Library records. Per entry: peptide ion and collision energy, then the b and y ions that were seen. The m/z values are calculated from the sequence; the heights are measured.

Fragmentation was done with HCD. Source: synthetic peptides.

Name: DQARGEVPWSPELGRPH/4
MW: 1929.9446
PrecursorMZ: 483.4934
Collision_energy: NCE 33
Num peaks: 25
156.077 699 y1
233.630 20 y4 2+
244.093 130 b2
253.130 100 y2
290.172 110 y5 2+
329.151 120 b6 2+
354.693 10 y6 2+
378.685 30 b7 2+
392.537 549 y10 3+
403.219 779 y7 2+
409.231 30 y3
427.212 90 b8 2+
446.735 320 y8 2+
466.252 519 y4
528.253 40 b5
539.775 80 y9 2+
563.767 20 b10 2+
579.336 380 y5
588.301 230 y10 2+
657.295 999 b6
708.379 150 y6
756.363 490 b7
805.432 480 y7
892.464 300 y8
1078.543 40 y9

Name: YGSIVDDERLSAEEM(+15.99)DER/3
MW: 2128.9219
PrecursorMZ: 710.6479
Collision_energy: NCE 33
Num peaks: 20
175.119 160 y1
221.092 440 b2
304.162 839 y2
308.124 380 b3
419.188 10 y3
421.208 50 b4
566.224 40 y4
626.285 60 y10 2+
690.807 410 y11 2+
695.266 50 y5
748.320 200 y12 2+
805.834 460 y13 2+
855.368 999 y14 2+
856.378 330 b15 2+
895.346 40 y7
911.910 210 y15 2+
955.426 200 y16 2+
982.378 40 y8
983.937 420 y17 2+
1095.462 20 y9

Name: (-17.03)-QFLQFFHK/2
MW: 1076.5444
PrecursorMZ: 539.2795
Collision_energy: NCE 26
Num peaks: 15
147.113 260 y1
259.108 50 b2
284.172 330 y2
353.687 140 y5 2+
372.192 350 b3
410.229 360 y6 2+
431.240 360 y3
483.763 30 y7 2+
500.250 270 b4
578.309 999 y4
647.319 190 b5
706.367 480 y5
794.387 20 b6
819.451 100 y6
931.446 120 b7

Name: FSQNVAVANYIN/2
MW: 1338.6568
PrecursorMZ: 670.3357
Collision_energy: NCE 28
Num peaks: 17
133.061 999 y1
235.108 70 b2
246.145 649 y2
363.166 50 b3
409.208 350 y3
477.209 210 b4
523.251 100 y4
576.278 599 b5
594.288 340 y5
647.315 460 b6
693.357 110 y6
746.383 519 b7
764.394 190 y7
817.420 240 b8
931.463 739 b9
1094.526 829 b10
1207.611 50 b11

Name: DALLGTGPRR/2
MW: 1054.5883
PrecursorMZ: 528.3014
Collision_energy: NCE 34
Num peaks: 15
175.119 200 y1
187.071 230 b2
293.675 30 y5 2+
300.155 310 b3
322.185 70 y6 2+
378.727 150 y7 2+
413.239 20 b4
435.269 150 y8 2+
470.788 999 y9 2+
485.294 40 y4
586.342 30 y5
643.363 200 y6
756.448 110 y7
869.532 10 y8
881.484 60 b9

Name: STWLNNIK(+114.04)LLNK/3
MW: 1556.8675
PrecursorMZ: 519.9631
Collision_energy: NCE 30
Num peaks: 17
147.113 400 y1
189.087 529 b2
244.166 60 y4 2+
261.156 599 y2
374.240 290 y3
375.166 130 b3
421.777 80 y6 2+
487.324 559 y4
535.819 140 y8 2+
592.362 310 y9 2+
685.401 360 y10 2+
716.336 120 b6
729.462 999 y5
842.546 160 y6
956.589 210 y7
1070.632 480 y8
1183.716 120 y9

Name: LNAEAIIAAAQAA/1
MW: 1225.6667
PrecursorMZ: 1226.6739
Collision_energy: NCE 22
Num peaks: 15
289.151 10 y3
428.214 20 b4
431.225 10 y5
499.251 140 b5
502.262 70 y6
612.335 420 b6
615.346 180 y7
725.419 360 b7
728.430 40 y8
796.456 519 b8
799.467 20 y9
867.493 839 b9
938.531 919 b10
1066.589 519 b11
1137.626 999 b12

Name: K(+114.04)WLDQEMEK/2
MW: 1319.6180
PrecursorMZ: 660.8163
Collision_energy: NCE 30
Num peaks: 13
147.113 220 y1
276.155 90 y2
407.196 160 y3
429.224 170 b2
536.238 80 y4
542.309 160 b3
664.297 190 y5
779.324 470 y6
892.408 999 y7
914.437 130 b6
1045.477 60 b7
1078.487 490 y8
1174.520 40 b8

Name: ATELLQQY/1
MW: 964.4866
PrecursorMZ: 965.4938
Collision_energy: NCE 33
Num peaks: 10
173.092 250 b2
182.081 260 y1
302.135 989 b3
310.140 230 y2
415.219 999 b4
438.198 100 y3
528.303 350 b5
551.282 30 y4
656.361 110 b6
784.420 50 b7

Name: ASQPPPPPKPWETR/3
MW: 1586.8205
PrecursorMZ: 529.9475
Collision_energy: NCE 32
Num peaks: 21
159.076 50 b2
175.119 30 y1
276.167 130 y2
287.135 30 b3
344.674 130 y5 2+
384.188 20 b4
405.209 20 y3
408.722 20 y6 2+
457.248 70 y7 2+
505.775 689 y8 2+
554.301 999 y9 2+
591.289 30 y4
602.827 859 y10 2+
651.354 529 y11 2+
688.341 210 y5
707.362 60 b13 2+
816.436 20 y6
913.489 140 y7
1010.542 170 y8
1107.595 220 y9
1204.647 30 y10

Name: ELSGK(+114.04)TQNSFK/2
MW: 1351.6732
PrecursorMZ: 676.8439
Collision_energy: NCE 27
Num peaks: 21
147.113 120 y1
243.134 190 b2
294.181 110 y2
330.166 40 b3
381.213 140 y3
483.754 120 y7 2+
495.256 170 y4
512.265 230 y8 2+
555.781 999 y9 2+
612.323 170 y10 2+
623.315 190 y5
629.325 100 b5
724.362 709 y6
730.373 50 b6
858.432 20 b7
966.500 100 y7
972.474 30 b8
1023.522 360 y8
1059.506 40 b9
1110.554 689 y9
1206.575 20 b10